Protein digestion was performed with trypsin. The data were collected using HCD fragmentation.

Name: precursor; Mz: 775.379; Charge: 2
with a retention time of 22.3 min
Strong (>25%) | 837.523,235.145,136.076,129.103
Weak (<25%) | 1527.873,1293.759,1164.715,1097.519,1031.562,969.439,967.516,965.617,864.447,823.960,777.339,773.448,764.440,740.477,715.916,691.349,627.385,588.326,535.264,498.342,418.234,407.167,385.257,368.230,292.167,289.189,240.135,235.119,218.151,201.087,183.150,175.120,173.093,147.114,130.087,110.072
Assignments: 147.114 [y1], 218.151 [y2], 289.189 [y3], 418.234 [y4], 864.447 [y8], 201.087 [b2], 129.103 [y1-H2O], 130.087 [y1-NH3], 173.093 [a2]
Peptide call: AENENKFDAIEAAK, 0.90
Modifications: none
Molecular formula: C66H104N18O25
Calculated monoisotopic mass: 1548.7420 Da
Explained intensity: 29%
Observed mass: 1548.743 Da
Stretches of unproven order: A1-E2, N3-K6, F7-I10